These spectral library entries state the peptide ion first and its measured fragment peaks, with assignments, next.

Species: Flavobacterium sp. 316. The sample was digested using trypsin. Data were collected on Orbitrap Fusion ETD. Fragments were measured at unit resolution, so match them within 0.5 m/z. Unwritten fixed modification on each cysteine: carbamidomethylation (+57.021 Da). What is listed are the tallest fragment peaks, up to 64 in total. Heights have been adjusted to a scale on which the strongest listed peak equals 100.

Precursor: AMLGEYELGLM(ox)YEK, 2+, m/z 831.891
120.3 30
127.1 57
129.1 56 y1-H2O
130.1 24
136.2 89 imm(Y)
147.1 29 y1
171.2 20
175.1 100 a2
183.1 13
185.2 15 b2-H2O
186.2 15
187.1 21
201.1 15
202.1 18
203.1 86 b2
213.2 15
217.3 30
218.1 15
228.2 15
231.2 17
243.2 13
244.2 19
245.2 18
247.1 15
258.1 25
276.2 16 y2
283.2 17
293.1 29
300.2 18
316.3 16 b3
330.2 14
339.2 12
346.2 13
350.1 18
364.1 12
389.4 13
435.3 13 y7(2+)
439.2 35 y3
440.2 16
458.3 12
459.3 15
463.3 12
522.3 25
586.3 31 y4
600.3 17
692.4 27
693.5 12
756.5 42 y6
757.5 19 y6+i
805.4 30
806.5 17
869.5 27 y7
890.5 17
891.5 12
934.5 18
998.5 13 y8
999.5 14
1097.5 30
1098.5 19
1161.6 17 y9
1283.6 27
1284.6 20
1347.6 15 y11
1348.7 16 y11+i
Certainty: secure, 99%

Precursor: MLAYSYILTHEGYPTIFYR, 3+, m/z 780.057
136.1 29 imm(Y)
169.2 4
172.1 31
173.2 4
175.1 7 y1
185.1 3
199.2 3
205.1 5
207.2 6
217.2 100 a2
218.1 11
223.1 6
228.2 3
235.1 6
239.2 9
244.2 4
245.2 36 b2
246.3 5
249.2 5
251.2 9
304.3 7
316.2 18 b3
317.2 4
322.2 5
338.2 4 y2
346.2 4
364.3 9
368.3 4
396.2 7
414.3 4
417.3 4
435.3 4
439.3 3
459.4 3
467.3 5 y3-H2O
468.2 3
481.3 3
485.2 11 y3
527.3 3
570.3 3
598.4 6 y4
641.8 5 y10(2+)
642.5 3
692.7 3
699.5 4 y5
749.3 4
796.5 27 y6
797.5 10 y6+i
930.7 5 y15(2+)
959.5 3 y7
960.6 4
1012.6 3
1016.5 25 y8
1017.5 14 y8+i
1018.6 3
1047.9 7
1145.6 20 y9
1146.5 13 y9+i
1282.6 18 y10
1283.6 11 y10+i
1383.7 15 y11
1384.6 10 y11+i
1496.8 7 y12
1497.7 6 y12+i
Certainty: secure, 99%

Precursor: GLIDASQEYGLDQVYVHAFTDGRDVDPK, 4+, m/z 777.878
129.2 14 y1-H2O
130.2 5
136.1 10 imm(Y)
143.2 28 a2
147.1 14 y1
159.1 7
169.1 4
171.1 14 b2
187.2 8
199.1 4
201.2 4
209.1 4
216.2 11
226.3 12 y2-H2O
227.2 5
229.2 9
244.2 100 y2
245.2 12
284.3 4 b3
286.1 4
300.3 5
329.2 5
343.3 4
345.2 6
357.1 7
384.2 4
399.3 4 b4
416.3 7
442.2 4
471.4 5
513.4 5
531.4 4
543.3 13
544.2 4
759.4 4
786.5 4 y7
794.0 6
860.1 6 y15(2+)
906.5 6
916.7 5
945.2 12 b17(2+)
946.0 6
977.5 9 b9
978.4 7 b9+i
981.7 6 y17(2+)
1026.7 12
1027.7 8
1040.5 6
1066.7 5 y19(2+)
1067.7 5
1091.2 6
1092.3 4
1114.5 9
1115.4 7
1146.2 4
1147.1 5
1148.4 9 y20(2+)
1149.3 6
1198.9 4
1213.6 6
1357.6 4 y12
1358.6 4 y12+i
1376.6 6
1377.7 5
Certainty: secure, 99%

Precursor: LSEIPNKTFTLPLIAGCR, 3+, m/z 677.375
120.2 10 imm(F)
129.2 24
136.1 9
141.2 6
155.2 5
169.1 7
173.2 10 a2
175.1 12 y1
183.1 43 b2-H2O
186.2 5
187.3 6
197.2 7
199.1 6
201.2 17 b2
211.2 32
212.2 17
215.2 6
217.1 6
243.2 5
312.2 38 b3-H2O
313.2 6
323.2 6
324.3 6
330.2 32 b3
331.2 6
340.2 18
389.7 14
392.2 18 y3
393.6 19
394.5 6
415.3 9 a4
443.2 8 b4
446.2 8 y4-NH3
463.2 35 y4
464.3 8 y4+i
496.3 6
576.3 48 y5
577.3 12 y5+i
578.4 5
610.3 16
611.4 6
654.6 5
671.3 8
681.4 13
682.4 5
689.4 38 y6
690.4 14 y6+i
778.4 27
779.4 14
784.5 12 b14(2+)
786.5 100 y7
787.4 44 y7+i
788.4 18
802.5 25
803.5 14
899.5 9 y8
900.6 7 y8+i
1000.5 8 y9
1001.7 5 y9+i
1113.6 8 b10-H2O
1114.5 5 b10-H2O+i
1131.6 5 b10
1147.6 8 y10
1248.7 5 y11
Certainty: secure, 99%

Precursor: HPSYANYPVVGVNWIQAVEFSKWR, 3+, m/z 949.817
129.2 40
130.2 27
136.1 100 imm(Y)
147.2 24
159.1 85 imm(W)
169.1 30
175.2 29 y1
197.2 20
198.1 20
201.2 17
215.1 18
216.2 24
226.2 32
235.2 96 b2
236.2 20
272.2 20
273.2 26
283.2 29
284.2 17
296.2 17
301.2 21
341.2 32
347.2 21
361.2 17 y2
370.2 18
379.2 18
417.4 19 b7(2+)
466.4 23
515.4 36 b9(2+)
516.4 17
547.6 18
556.5 19
655.4 25
670.3 22 b6
707.5 78
723.5 26 y5
724.5 27
784.3 22
833.4 46 b7
834.4 33
835.5 17
852.5 32 y6
853.4 25
942.4 19
952.5 23
1011.6 28 b9-H2O
1012.4 21 b9-H2O+i
1022.5 37 y8
1023.5 35
1029.5 27 b9
1030.5 23
1094.6 20
1133.6 23 y9-NH3
1134.6 17 y9-NH3+i
1150.6 71 y9
1151.6 73
1152.6 30
1168.7 18 b11-NH3
1186.6 17
1188.5 28
1189.6 23
1208.6 17
1263.7 24 y10
1264.7 29
Certainty: secure, 99%

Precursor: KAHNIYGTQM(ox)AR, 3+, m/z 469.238
129.1 23
130.1 6
136.1 100 imm(Y)
137.1 8
141.1 8
147.1 8
155.2 7
158.1 5 y1-NH3
159.2 7
169.3 9 b3(2+)
175.2 18 y1
183.2 6 b2-NH3
186.2 9
190.7 7
195.4 7
200.2 16 b2
209.2 13
216.3 5
217.8 7
226.1 12 b4(2+)
230.1 7
246.1 11 y2
249.1 8
251.4 19
252.1 17
260.1 35
268.7 41
285.3 19
319.2 10 b3-H2O
322.3 11
329.3 17
337.2 14 b3
341.8 10
351.2 10
365.3 14
382.3 10
392.9 13 b7(2+)
393.8 12
434.2 29 b4-NH3 or b8-H2O(2+)
436.3 13
451.4 23 b4
457.3 28
519.4 24
521.3 21 y4
536.4 7
547.3 10 b5-NH3
558.4 13
564.3 16 b5
580.5 8
597.3 13
598.3 6
614.4 5
615.4 68
616.4 24
622.4 11 y5
661.4 9 y6-H2O
679.3 32 y6
680.2 12 y6+i
760.5 5
761.5 6
778.4 28
779.4 12
842.5 8 y7
843.4 5 y7+i
Certainty: secure, 99%